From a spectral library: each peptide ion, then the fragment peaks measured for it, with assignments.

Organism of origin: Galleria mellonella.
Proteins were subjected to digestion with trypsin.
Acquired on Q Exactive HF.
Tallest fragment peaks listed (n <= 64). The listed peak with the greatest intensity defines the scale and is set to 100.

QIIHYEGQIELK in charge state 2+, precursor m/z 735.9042
214.155 85 a2
223.156 11 internal IH-CO
224.140 34 b2-H2O
234.125 8
242.150 48 b2
242.186 10 y2-H2O
243.134 8 internal IE
251.151 22 internal IH
260.197 66 y2
273.135 9 internal HY-CO
301.130 21 internal HY
337.224 19 b3-H2O
355.235 13 b3
371.230 30 y3-H2O
389.240 23 y3
392.230 9
414.214 9 internal IHY
428.214 9 internal EGQI
446.288 9
447.272 24
474.283 15 b4-H2O
475.267 38 b4-NH3
476.232 15
478.193 9 internal YEGQ
485.244 11 b8++
492.294 16 b4
502.325 16 y4
558.789 61 y9++
597.305 9 b10-H2O++
610.340 8
615.247 14
615.339 13
615.830 12
638.334 17 b5-NH3
655.357 11 b5
687.405 39 y6
700.344 9
720.323 8
726.898 35 parent-H2O++
727.394 85 parent-NH3++
728.328 26
729.342 13
766.386 8 b6-H2O
767.375 25 b6-NH3
798.438 8 y7-H2O
816.449 48 y7
824.391 14 b7-NH3
841.426 28 b7
857.378 27
951.468 20 b8-H2O
952.457 61 b8-NH3
969.480 35 b8
970.475 46
979.511 100 y8
1064.548 10 b9-H2O
1065.544 23 b9-NH3
1082.568 14 b9
1083.557 13
1116.570 78 y9
1193.601 19 b10-H2O
1194.589 43 b10-NH3
1211.611 21 b10
1229.658 36 y10
1307.682 8
Confidence in the match: 99%